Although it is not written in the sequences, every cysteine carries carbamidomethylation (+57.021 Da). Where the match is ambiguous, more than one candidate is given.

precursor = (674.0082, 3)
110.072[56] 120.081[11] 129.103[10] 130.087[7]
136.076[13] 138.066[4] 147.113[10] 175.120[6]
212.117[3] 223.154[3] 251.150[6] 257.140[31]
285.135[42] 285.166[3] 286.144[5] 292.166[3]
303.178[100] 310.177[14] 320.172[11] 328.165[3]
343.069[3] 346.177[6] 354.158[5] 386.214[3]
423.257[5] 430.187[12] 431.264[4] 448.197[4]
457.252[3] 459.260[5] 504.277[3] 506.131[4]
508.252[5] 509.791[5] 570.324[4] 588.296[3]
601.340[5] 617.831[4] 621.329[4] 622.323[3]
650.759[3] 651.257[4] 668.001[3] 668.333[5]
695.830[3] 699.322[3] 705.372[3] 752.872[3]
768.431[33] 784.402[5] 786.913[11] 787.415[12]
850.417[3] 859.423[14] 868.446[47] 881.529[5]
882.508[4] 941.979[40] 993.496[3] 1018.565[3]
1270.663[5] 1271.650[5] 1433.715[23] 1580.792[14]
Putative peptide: HFYYFIREFSLVDQR [99%]
Modifications: none | Theoretical neutral mass: 2019.0003 Da | Precursor mass error: +1.2 ppm | Share of listed intensity explained: 61% | Protein's organism: Homo sapiens | Observed mass: 2019.003 Da | Order not fixed by the main ion series: Y4-R7, E8-S10, L11-D13
Labelled peaks:
175.12	y1
303.18	y2
993.50	y8
786.91	y12++
868.45	y13++
941.98	y14++
285.14	b2
448.20	b3
695.83	b10++
859.42	b13++
285.17	y2-H2O
430.19	b3-H2O
850.42	b13-H2O++
257.14	a2
668.00	precursor-H2O+++
668.33	precursor-NH3+++
110.07	H immonium
120.08	F immonium
136.08	Y immonium
787.42	y12++ isotope

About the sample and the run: Sampled organism(s): Homo sapiens. Proteins were digested with trypsin. Fragmentation: HCD.